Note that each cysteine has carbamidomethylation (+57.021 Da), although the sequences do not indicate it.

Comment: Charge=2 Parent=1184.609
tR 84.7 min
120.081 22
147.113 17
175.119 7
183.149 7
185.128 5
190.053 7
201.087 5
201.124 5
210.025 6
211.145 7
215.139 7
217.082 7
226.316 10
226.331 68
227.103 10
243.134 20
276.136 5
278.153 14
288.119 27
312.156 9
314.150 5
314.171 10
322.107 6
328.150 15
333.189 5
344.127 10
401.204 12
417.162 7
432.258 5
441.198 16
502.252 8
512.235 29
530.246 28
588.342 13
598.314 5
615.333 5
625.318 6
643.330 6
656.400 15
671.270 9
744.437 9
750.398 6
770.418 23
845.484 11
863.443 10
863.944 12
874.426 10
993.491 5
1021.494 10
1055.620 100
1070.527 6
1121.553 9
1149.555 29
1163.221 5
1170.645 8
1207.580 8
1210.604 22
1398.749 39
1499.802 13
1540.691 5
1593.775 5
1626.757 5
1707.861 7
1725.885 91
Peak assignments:
- y11, 1055.620
- y17, 1725.885
- y14, 1398.749
- b5-18, 512.235
- b5, 530.246
- int SEA, 288.119
- b2, 243.134
- b4-18, 441.198
- int PET, 328.150
- y15, 1499.802
- y6, 588.342
- int LSEA, 401.204
- y17(2+) 13C, 863.944
- y9, 845.484
- y17(2+), 863.443
- int PE, 227.103
- int EAL, 314.171
- int PMD, 344.127
- b3-18, 312.156
- y8, 744.437
- int PETPMD, 671.270
- y12, 1170.645
- a5, 502.252
- int SE, 217.082
- y1, 175.119
- int LP-28, 183.149
- y17-18, 1707.861
- int LP, 211.145
- a2, 215.139
- y15(2+), 750.398
- b6-18, 625.318
- b6, 643.330
- int EA, 201.087
- int AL, 185.128
- y4, 432.258
- a6, 615.333
- int LS, 201.124
- y3, 333.189
Interpretation: ELSEALPETPMDPITGVGVVASR [confident]
Mods: none
Calculated monoisotopic mass: 2367.1992 Da
Share of listed intensity explained: 65%
Backbone bonds with an ion: 13 of 22
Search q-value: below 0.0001
Apparently also in the isolation window: FRCPEALFQPSFLGM[Oxidation]ESCGIHETTFNSIMK, 3+, precursor 1184.22. Ions: y1 147.113, y2 278.153, b7 874.426, b8 1021.494, b9 1149.555, y10 1207.580

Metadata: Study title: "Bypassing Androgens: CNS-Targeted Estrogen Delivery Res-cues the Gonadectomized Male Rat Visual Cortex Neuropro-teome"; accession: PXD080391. Taxon: Rattus norvegicus. The study asks how androgen deprivation by orchiectomy changes the visual cortex proteome of male Brown Norway rats. It also tests whether brain-targeted estradiol delivery from DHED prodrug eye drops reverses these changes. The discovery comparison is intact (naive) versus orchiectomized rats, n=5 each; a second set compares orchiectomized rats given DHED or vehicle eye drops for 21 days. Proteolysis: trypsin. Spectra were acquired on Orbitrap Exploris 480.